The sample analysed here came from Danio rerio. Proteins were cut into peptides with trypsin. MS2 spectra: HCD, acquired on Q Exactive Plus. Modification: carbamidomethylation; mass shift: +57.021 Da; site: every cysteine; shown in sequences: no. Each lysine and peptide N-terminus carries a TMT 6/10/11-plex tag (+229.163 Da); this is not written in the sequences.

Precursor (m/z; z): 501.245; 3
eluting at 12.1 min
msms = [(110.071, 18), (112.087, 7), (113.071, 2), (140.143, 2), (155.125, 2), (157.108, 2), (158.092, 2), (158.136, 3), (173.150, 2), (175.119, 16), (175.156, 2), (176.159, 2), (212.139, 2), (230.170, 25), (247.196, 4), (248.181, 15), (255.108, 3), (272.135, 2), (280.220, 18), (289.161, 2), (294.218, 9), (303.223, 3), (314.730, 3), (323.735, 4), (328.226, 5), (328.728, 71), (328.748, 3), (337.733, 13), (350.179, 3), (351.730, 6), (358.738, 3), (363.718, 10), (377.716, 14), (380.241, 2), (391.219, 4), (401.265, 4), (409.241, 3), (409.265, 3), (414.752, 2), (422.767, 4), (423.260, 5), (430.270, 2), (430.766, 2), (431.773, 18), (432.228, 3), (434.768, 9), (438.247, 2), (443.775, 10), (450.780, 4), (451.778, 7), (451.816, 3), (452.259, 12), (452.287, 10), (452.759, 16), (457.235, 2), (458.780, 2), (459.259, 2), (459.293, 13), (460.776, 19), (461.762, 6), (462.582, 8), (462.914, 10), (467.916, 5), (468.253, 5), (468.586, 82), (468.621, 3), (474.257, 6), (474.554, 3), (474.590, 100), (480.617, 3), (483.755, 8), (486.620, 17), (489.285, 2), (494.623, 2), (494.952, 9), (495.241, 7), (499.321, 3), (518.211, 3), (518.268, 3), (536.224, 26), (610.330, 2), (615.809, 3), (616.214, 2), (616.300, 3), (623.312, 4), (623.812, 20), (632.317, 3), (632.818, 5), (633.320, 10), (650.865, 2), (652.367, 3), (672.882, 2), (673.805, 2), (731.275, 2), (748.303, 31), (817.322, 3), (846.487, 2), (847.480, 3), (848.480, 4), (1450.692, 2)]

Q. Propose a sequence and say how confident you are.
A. KS(ph)PDSCNR
Est. probability: 99%

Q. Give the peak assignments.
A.
y1 175.12
y2 289.16
y4 536.22
y6 748.30
b1²⁺ 294.22
b2²⁺ 377.72
b4²⁺ 483.76
y1-H2O 157.11
y1-NH3 158.09
y2-NH3 272.14
y4-H2O 518.21
y6-NH3 731.28
y7-H3PO4 817.32
b2-H3PO4²⁺ 328.73
b4-H3PO4²⁺ 434.77
b5-H2O²⁺ 518.27
precursor-H3PO4³⁺ 468.59
precursor-H2O³⁺ 495.24
imm. R-NH3 112.09
intact tag 230.17